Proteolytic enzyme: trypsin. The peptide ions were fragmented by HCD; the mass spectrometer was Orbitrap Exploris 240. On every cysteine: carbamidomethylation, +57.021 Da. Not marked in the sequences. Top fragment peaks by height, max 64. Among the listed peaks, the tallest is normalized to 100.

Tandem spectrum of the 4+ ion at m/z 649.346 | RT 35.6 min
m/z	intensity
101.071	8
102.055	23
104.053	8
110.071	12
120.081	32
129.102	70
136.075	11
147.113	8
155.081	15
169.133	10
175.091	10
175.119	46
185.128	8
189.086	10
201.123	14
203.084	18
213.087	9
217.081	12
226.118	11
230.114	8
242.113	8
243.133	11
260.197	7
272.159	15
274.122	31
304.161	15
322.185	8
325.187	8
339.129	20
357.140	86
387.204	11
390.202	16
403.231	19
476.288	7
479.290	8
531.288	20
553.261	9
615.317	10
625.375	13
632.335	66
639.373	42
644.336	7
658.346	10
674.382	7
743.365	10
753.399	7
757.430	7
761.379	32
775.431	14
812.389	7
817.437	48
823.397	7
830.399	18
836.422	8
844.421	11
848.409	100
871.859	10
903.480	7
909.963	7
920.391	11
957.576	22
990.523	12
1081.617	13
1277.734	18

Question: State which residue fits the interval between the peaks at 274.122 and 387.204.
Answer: Delta = 113.082; match: leucine or isoleucine (L/I) (residue mass 113.084).

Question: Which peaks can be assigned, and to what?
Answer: 101.071 = imm Q, 102.055 = imm E, 104.053 = imm M, 155.081 = PG internal, 175.091 = a(2), 175.119 = y(1), 185.128 = AL internal, 189.086 = SE-CO internal, 201.123 = IS internal, 203.084 = b(2), 217.081 = SE internal, 226.118 = PQ internal, 230.114 = TQ internal, 242.113 = PGS internal, 274.122 = b(3), 304.161 = y(2), 325.187 = PQV internal, 357.140 = PGSD internal, 387.204 = b(4), 403.231 = y(3), 531.288 = y(4), 553.261 = PVPGSD internal, 632.335 = y(5), 639.373 = b(12)++, 743.365 = y(6)-H2O, 757.430 = b(7), 761.379 = y(6), 817.437 = b(16)++, 830.399 = y(7)-H2O, 848.409 = y(7), 1081.617 = b(10), 1277.734 = b(12)

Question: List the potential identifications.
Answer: MAALKNKPQVPVPGSDISETQVER, very strong

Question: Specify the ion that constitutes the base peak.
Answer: The peak at m/z 848.409 comes from y(7), that is, the last 7 residues (SETQVER), charge 1+.

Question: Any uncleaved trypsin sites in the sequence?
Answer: Missed after K5; count 1.